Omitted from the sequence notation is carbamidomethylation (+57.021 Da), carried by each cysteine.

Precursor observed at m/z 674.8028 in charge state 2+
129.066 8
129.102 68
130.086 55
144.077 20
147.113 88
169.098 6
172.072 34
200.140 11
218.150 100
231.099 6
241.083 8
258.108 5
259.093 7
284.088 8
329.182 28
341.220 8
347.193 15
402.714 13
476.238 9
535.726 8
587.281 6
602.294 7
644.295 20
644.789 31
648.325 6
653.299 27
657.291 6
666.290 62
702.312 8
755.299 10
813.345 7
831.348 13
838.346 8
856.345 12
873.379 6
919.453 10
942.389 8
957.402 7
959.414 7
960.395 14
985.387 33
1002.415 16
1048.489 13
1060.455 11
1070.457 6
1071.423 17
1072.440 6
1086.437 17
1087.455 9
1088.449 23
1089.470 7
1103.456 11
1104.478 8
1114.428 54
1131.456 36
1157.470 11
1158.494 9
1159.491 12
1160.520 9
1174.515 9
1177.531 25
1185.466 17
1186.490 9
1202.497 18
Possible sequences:
- [Carbamyl]-QEEDRATEEAK | 99%
PTMs: carbamylation on the N-terminus
Molecular formula: C52H85N17O25
Precursor mass error: +0.6 ppm
Observed mass: 1347.591 Da
Assigned peaks:
129.066 8 ?
129.102 68 y1-H2O
130.086 55 y1-NH3
144.077 20 a1
147.113 88 y1
169.098 6 ?
172.072 34 b1
200.140 11 y2-H2O
218.150 100 y2
231.099 6 int TE
241.083 8 int EE-H2O
258.108 5 ?
259.093 7 int EE
284.088 8 b2-NH3
329.182 28 y3-H2O
341.220 8 ?
347.193 15 y3
402.714 13 y7++
476.238 9 y4
535.726 8 ?
587.281 6 ?
602.294 7 ?
644.295 20 ?
644.789 31 ?
648.325 6 y6
653.299 27 ?
657.291 6 ?
666.290 62 p-NH3++
702.312 8 ?
755.299 10 b6-NH3
813.345 7 ?
831.348 13 ?
838.346 8 ?
856.345 12 b7-NH3
873.379 6 b7
919.453 10 y8
942.389 8 ?
957.402 7 ?
959.414 7 ?
960.395 14 ?
985.387 33 b8-NH3
1002.415 16 b8
1048.489 13 y9
1060.455 11 ?
1070.457 6 ?
1071.423 17 ?
1072.440 6 ?
1086.437 17 ?
1087.455 9 ?
1088.449 23 ?
1089.470 7 ?
1103.456 11 a9
1104.478 8 ?
1114.428 54 b9-NH3
1131.456 36 b9
1157.470 11 ?
1158.494 9 ?
1159.491 12 ?
1160.520 9 y10-NH3
1174.515 9 ?
1177.531 25 y10
1185.466 17 b10-NH3
1186.490 9 ?
1202.497 18 b10

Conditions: Organism(s): Homo sapiens. Sample conditions: clinical group: histologically normal; time: adult; material: monocytes; extract: basic reversed-phase peptide fractionation; method: basic reversed-phase fractionation, LTQ Orbitrap Elite; fraction: 24. The sample was digested using trypsin. Fragmentation technique: HCD.